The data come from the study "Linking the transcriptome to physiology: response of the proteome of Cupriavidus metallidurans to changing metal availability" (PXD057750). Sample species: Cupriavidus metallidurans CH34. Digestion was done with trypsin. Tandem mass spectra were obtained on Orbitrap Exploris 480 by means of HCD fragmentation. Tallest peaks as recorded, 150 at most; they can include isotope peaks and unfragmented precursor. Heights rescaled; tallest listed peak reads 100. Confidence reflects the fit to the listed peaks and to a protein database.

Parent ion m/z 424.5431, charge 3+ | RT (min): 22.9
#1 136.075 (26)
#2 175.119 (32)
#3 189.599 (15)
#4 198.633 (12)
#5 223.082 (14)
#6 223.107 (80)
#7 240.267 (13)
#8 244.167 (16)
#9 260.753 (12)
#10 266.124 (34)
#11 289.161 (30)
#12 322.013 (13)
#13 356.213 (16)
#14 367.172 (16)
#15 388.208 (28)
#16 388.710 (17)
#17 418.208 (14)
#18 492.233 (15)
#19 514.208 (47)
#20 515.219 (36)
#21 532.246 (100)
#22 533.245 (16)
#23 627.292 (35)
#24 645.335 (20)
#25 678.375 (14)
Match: HQTM(+15.99)LINENR (0.99)
Modified residues: oxidation on M4; Formula: C51H86N18O18S; Monoisotopic mass: 1270.6088 Da; From protein: Probable Fe(2+)-trafficking protein (Rmet_2071, Q1LLM6); Residues: 45-54; Residues whose order the peaks leave open: H1-Q2
Peaks accounted for: y1 (175.12) | b2 (266.12) | y2 (289.16) | b3 (367.17) | y3 (418.21) | b8²⁺ (492.23) | b4 (514.21) | y4-NH3 (515.22) | y4 (532.25) | y4 iso1 (533.25) | b5 (627.29) | y5 (645.34)